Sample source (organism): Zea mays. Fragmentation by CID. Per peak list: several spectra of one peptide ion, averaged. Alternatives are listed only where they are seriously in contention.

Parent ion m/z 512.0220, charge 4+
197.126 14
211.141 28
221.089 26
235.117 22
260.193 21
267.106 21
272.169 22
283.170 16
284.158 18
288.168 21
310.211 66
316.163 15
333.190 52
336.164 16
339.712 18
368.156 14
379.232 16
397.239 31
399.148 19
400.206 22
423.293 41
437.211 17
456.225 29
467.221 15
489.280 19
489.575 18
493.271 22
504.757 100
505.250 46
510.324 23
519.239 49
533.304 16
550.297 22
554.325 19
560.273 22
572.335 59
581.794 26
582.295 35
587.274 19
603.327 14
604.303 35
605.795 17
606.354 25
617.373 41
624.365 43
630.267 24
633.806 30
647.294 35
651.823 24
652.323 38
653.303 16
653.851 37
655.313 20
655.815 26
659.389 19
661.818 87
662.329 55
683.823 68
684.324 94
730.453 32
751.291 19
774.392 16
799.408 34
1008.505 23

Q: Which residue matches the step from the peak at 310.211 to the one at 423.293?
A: It works out to 113.082, which fits leucine or isoleucine (L/I) (residue mass 113.084).

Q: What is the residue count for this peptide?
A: Peptide length = 19 residues.

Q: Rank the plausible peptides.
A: IPVISNVDAQPHSDPNTIK, almost certain

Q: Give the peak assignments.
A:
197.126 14 ?
211.141 28 b2
221.089 26 ?
235.117 22 ?
260.193 21 y2
267.106 21 ?
272.169 22 ?
283.170 16 ?
284.158 18 ?
288.168 21 ?
310.211 66 b3
316.163 15 ?
333.190 52 ?
336.164 16 ?
339.712 18 ?
368.156 14 ?
379.232 16 ?
397.239 31 PVIS internal
399.148 19 ?
400.206 22 ?
423.293 41 b4
437.211 17 ?
456.225 29 y8^2
467.221 15 ?
489.280 19 ?
489.575 18 ?
493.271 22 ?
504.757 100 y9^2
505.250 46 y9^2 M+1
510.324 23 b5
519.239 49 ?
533.304 16 ?
550.297 22 ?
554.325 19 y5-18
560.273 22 y10-17^2
572.335 59 y5
581.794 26 ?
582.295 35 ?
587.274 19 ?
603.327 14 ?
604.303 35 y11^2
605.795 17 ?
606.354 25 b6-18
617.373 41 ?
624.365 43 b6
630.267 24 ?
633.806 30 ?
647.294 35 ?
651.823 24 ?
652.323 38 ?
653.303 16 y12-17^2
653.851 37 ?
655.313 20 ?
655.815 26 ?
659.389 19 ?
661.818 87 y12^2
662.329 55 y12^2 M+1
683.823 68 ?
684.324 94 ?
730.453 32 ?
751.291 19 ?
774.392 16 y7
799.408 34 ?
1008.505 23 y9

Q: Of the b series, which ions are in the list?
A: b2, b3, b4, b5 and b6.